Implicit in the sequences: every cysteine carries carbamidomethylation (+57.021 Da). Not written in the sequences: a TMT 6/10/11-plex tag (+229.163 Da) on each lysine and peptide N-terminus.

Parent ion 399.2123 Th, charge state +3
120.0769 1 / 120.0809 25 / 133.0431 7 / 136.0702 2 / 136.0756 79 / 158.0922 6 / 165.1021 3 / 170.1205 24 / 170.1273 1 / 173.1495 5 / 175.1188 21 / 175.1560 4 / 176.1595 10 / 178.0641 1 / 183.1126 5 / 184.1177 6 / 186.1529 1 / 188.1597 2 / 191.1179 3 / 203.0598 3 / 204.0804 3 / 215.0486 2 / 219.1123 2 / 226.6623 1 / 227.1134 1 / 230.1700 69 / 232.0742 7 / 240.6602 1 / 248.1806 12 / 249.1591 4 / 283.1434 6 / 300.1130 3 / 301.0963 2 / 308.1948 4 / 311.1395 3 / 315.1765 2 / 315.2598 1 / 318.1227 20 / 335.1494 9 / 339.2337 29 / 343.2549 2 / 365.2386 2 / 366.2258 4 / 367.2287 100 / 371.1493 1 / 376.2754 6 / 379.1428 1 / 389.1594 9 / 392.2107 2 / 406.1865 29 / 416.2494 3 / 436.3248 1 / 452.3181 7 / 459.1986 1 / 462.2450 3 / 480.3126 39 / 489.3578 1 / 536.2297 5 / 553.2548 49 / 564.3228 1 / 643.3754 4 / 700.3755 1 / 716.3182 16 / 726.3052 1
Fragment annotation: y_1 +R at 175.12; y_2 +C at 335.15; y_3 +A at 406.19; y_4 +F at 553.25; y_5 +Y at 716.32; b_1 +H at 367.23; b_1++ at 184.12; b_2 +L at 480.31; b_2++ at 240.66; b_3 +Y at 643.38; y_1-NH3 at 158.09; y_2-NH3 at 318.12; y_3-NH3 at 389.16; y_4-NH3 at 536.23; a_1 at 339.23; a_2 at 452.32; internal FA-CO at 191.12; internal AC-CO at 204.08; internal FA at 219.11; internal AC at 232.07; internal YF-CO at 283.14; internal YF at 311.14; internal FAC at 379.14; imm F at 120.08; imm C(cam) at 133.04; imm Y at 136.08; intact tag at 230.17
Match: HLYFACR (prob. 99%)
Calculated monoisotopic mass: 1194.6171 Da | From protein: Golgi apparatus protein 1 (GLG1, Q92896) | Location: 311-317 | Observed mass: 1194.615 Da | Order not shown by the fragments: none

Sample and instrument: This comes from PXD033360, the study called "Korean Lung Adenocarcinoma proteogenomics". Derived from Homo sapiens. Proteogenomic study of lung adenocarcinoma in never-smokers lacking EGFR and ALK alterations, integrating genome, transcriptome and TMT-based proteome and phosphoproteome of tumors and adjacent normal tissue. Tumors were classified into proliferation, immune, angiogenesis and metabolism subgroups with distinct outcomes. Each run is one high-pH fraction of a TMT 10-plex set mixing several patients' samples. Sample conditions: material: lung tissue; clinical group: never-smoker lung adenocarcinoma without EGFR or ALK alteration; extract: tryptic peptides, high-pH reversed-phase fraction, global proteome; fraction: 15. Proteolysis: trypsin. Which instrument and fragmentation? Q Exactive and HCD.